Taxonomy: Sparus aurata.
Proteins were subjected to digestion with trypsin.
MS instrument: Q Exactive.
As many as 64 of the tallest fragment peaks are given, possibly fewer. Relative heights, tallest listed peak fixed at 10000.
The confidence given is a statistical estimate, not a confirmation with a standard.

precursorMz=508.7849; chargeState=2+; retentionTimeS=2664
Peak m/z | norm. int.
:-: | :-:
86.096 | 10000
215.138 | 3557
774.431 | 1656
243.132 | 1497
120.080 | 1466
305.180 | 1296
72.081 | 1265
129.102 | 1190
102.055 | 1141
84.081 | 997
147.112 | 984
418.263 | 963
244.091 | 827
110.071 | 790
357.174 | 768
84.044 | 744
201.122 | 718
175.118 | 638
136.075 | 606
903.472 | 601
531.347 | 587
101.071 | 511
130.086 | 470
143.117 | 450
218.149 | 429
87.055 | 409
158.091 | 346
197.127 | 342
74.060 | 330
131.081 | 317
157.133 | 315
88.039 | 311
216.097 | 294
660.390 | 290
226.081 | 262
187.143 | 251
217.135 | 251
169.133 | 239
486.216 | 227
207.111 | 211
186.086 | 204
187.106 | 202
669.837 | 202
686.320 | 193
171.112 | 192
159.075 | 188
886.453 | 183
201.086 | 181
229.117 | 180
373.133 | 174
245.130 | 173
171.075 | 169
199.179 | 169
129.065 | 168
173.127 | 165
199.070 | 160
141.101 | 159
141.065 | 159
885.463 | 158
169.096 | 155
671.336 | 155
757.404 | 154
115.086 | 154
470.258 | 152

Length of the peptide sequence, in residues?
9 residues in total.

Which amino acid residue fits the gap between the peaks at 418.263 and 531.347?
The spacing comes out at 113.084. That corresponds to leucine or isoleucine (L/I), residue mass 113.084.

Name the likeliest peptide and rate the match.
1. LENEILSAK | near certain

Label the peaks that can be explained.
84.044 [imm. E-H2O] | 84.081 [imm. K-NH3] | 86.096 [imm. L/I] | 87.055 [imm. N] | 102.055 [imm. E] | 129.102 [y1-H2O+] | 130.086 [y1-NH3+] | 131.081 [internal SA-CO] | 141.065 [internal SA-H2O] | 147.112 [y1+] | 159.075 [internal SA] | 201.122 [y2-NH3+] | 215.138 [a2+] | 216.097 [internal EN-CO] | 218.149 [y2+] | 226.081 [internal EN-H2O] | 243.132 [b2+] | 244.091 [internal EN] | 305.180 [y3+] | 357.174 [b3+] | 373.133 [internal ENE] | 418.263 [y4+] | 470.258 [internal NEIL] | 486.216 [b4+] | 531.347 [y5+] | 660.390 [y6+] | 757.404 [y7-NH3+] | 774.431 [y7+] | 885.463 [y8-H2O+] | 886.453 [y8-NH3+] | 903.472 [y8+]